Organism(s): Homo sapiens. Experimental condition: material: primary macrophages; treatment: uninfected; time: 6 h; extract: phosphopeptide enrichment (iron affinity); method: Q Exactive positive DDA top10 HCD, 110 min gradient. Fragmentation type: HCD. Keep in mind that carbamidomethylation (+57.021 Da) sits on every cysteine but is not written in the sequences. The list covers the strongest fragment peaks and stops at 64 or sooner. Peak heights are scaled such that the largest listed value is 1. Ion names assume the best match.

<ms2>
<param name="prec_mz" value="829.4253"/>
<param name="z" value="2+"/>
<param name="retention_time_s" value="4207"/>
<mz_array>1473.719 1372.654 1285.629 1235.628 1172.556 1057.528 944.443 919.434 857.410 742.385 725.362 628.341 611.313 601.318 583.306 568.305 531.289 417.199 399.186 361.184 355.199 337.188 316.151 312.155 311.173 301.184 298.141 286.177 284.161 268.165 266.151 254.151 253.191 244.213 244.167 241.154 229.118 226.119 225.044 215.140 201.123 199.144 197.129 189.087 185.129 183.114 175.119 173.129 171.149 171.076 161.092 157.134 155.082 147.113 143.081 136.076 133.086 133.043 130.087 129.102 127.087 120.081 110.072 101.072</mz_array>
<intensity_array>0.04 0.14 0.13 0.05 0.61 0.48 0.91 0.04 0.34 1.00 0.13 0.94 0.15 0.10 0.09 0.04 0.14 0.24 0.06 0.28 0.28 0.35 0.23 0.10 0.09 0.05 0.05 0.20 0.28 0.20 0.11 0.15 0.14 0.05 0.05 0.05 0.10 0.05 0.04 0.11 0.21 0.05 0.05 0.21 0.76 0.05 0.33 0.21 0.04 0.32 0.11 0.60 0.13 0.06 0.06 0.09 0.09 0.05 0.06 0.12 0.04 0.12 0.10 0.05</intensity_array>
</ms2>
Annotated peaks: internal-PG-CO = 127.087, internal-PG = 155.082, a(2) = 157.134, internal-TS-CO = 161.092, internal-TS-H2O = 171.076, internal-SL-CO = 173.129, y(1) = 175.119, internal-SL-H2O = 183.114, b(2) = 185.129, internal-TS = 189.087, internal-LT-H2O = 197.129, internal-SL = 201.123, internal-LT = 215.140, internal-LD = 229.118, b(3)-H2O = 268.165, b(3) = 286.177, internal-SLD-H2O = 298.141, internal-SLD = 316.151, b(4)-H2O = 355.199, y(3) = 361.184, internal-TSLD = 417.199, y(5) = 531.289, b(6)-H2O = 583.306, b(6) = 601.318, y(6)-NH3 = 611.313, y(6) = 628.341, y(7)-NH3 = 725.362, y(7) = 742.385, y(8) = 857.410, y(9) = 944.443, y(10) = 1057.528, y(11) = 1172.556, y(12) = 1285.629, y(14) = 1473.719
Candidate: ALTSLDLSDNPGLGER - 99%
Chemical formula: C69H116N20O27; Calculated mass: 1656.8319 Da; Protein match: Monocyte differentiation antigen CD14 (CD14, P08571); Position in protein: 195-210; Species: Homo sapiens